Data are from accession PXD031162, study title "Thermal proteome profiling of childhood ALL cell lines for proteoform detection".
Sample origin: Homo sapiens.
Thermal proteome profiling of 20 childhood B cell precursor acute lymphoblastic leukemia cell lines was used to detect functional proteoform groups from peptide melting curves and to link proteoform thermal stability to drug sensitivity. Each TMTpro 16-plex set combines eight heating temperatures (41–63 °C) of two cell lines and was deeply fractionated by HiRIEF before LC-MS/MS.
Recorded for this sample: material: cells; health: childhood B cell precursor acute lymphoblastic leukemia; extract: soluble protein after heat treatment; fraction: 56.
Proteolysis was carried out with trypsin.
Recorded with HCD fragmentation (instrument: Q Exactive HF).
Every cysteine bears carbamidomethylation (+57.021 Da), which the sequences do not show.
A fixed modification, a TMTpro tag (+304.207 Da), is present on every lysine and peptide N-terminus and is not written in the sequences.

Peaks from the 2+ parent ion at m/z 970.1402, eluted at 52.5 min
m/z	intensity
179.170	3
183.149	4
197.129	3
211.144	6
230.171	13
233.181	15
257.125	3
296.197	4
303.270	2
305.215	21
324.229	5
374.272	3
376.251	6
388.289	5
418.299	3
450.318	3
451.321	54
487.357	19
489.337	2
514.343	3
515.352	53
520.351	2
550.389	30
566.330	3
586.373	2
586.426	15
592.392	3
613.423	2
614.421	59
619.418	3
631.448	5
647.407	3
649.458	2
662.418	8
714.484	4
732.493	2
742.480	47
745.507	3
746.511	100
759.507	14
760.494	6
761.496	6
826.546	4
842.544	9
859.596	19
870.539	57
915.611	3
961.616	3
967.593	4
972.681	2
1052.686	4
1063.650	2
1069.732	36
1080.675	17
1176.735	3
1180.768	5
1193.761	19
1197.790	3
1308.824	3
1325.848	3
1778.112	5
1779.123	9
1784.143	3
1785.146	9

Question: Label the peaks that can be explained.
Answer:
  451.321 y1 +K
  550.389 y2 +V
  649.458 y3 +V
  746.511 y4 +P
  859.596 y5 +L
  972.681 y6 +I
  1069.732 y7 +P
  1197.790 y8 +Q
  1325.848 y9 +Q
  515.352 b2 +PL
  614.421 b3 +V
  742.480 b4 +Q
  870.539 b5 +Q
  967.593 b6 +P
  1080.675 b7 +I
  1193.761 b8 +L
  631.448 y3-H2O
  1180.768 y8-NH3
  1308.824 y9-NH3
  1063.650 b7-NH3
  1176.735 b8-NH3
  374.272 a1
  487.357 a2
  586.426 a3
  714.484 a4
  842.544 a5
  1052.686 a7
  961.616 precursor-NH3^2+
  183.149 internal PI-CO
  197.129 internal PV
  211.144 internal PI
  257.125 internal QQ
  296.197 internal PVV
  324.229 internal PIL
  520.351 internal PILPV
  619.418 internal PILPVV
  305.215 whole tag

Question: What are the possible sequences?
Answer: PLVQQPILPVVK
Assignment confidence: near certain, 99%

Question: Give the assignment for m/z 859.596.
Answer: At m/z 859.596 the ion is y5, which denotes the last 5 residues (LPVVK), charge 1+.